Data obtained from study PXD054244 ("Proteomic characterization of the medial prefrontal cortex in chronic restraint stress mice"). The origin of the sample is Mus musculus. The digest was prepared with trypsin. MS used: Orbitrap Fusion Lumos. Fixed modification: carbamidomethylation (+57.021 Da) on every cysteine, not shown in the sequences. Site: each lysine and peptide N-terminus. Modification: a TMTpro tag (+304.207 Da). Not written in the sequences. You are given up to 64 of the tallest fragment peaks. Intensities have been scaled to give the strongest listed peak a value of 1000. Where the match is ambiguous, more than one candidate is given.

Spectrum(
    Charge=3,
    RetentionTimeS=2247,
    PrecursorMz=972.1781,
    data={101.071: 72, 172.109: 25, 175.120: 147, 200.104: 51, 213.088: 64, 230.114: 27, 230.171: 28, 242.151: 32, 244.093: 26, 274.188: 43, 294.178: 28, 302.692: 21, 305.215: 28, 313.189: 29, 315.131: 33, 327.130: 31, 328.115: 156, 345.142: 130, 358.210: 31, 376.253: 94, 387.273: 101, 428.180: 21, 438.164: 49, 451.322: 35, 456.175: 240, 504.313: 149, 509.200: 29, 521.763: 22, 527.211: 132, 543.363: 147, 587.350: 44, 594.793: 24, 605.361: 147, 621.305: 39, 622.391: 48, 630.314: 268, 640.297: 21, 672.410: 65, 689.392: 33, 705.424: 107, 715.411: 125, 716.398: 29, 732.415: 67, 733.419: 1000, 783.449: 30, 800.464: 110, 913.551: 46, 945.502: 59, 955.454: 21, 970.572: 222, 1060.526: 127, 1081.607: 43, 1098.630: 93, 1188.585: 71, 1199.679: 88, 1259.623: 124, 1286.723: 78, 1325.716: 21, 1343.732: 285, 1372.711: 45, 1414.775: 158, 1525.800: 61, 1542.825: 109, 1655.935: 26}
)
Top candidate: AQTQPDDQAIQAGSTQGLQEGVLVR
Confidence: 99%
Theoretical neutral mass: 2913.5117 Da
Error: +0.3 ppm
Bonds covered: 22 of 24
Species: Mus musculus
Observed mass: 2913.512 Da
Residues the ladder does not order: P5-D6, G21-V22
What each peak is: 101.071 is imm(Q); 172.109 is internal QA-CO; 175.120 is y1; 200.104 is internal QA; 213.088 is internal PD; 230.114 is internal QT; 242.151 is internal IQ; 244.093 is internal DQ; 274.188 is y2; 305.215 is intact tag; 313.189 is internal QAI; 315.131 is internal DQA; 328.115 is internal PDD; 376.253 is b1; 387.273 is y3; 456.175 is internal QPDD; 504.313 is b2; 527.211 is internal PDDQA; 543.363 is y5; 587.350 is b3-H2O; 605.361 is b3; 640.297 is internal PDDQAI; 672.410 is y6; 705.424 is a4; 715.411 is b4-H2O; 716.398 is b4-NH3; 733.419 is b4; 800.464 is y7; 913.551 is y8; 945.502 is b6; 970.572 is y9; 1060.526 is b7; 1081.607 is y10-NH3; 1098.630 is y10; 1188.585 is b8; 1199.679 is y11; 1259.623 is b9; 1286.723 is y12; 1325.716 is y13-H2O; 1343.732 is y13; 1372.711 is b10; 1414.775 is y14; 1525.800 is y15-NH3; 1542.825 is y15